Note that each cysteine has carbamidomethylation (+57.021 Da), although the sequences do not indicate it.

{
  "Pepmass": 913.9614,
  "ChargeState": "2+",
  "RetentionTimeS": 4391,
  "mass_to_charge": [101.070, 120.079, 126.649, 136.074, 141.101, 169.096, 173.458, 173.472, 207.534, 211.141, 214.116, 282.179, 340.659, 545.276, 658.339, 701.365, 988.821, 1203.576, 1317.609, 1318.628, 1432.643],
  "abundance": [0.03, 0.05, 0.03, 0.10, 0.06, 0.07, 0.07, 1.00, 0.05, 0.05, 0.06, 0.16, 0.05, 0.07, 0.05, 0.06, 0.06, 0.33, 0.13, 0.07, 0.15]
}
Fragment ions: y4 (545.28), y6 (701.37), y10 (1203.58), y11 (1317.61), y12 (1432.64), b2 (169.10), b3 (282.18), a2 (141.10), int. PL (211.14), imm. Q (101.07), imm. Y (136.07)
Best hit: APLIDNPNYQGVWSPR
Match confidence: very likely, 90%
Monoisotopic mass: 1825.9111 Da
Bond coverage: 7 of 15
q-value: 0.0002

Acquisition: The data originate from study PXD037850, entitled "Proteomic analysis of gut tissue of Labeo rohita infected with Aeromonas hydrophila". Sample species: Labeo rohita. Conditions of this sample: material: intestine tissue; treatment: vehicle (PBS injection); time: 48 hours post infection. The digest was prepared with trypsin. Tandem mass spectra were obtained on Orbitrap Fusion by means of HCD fragmentation.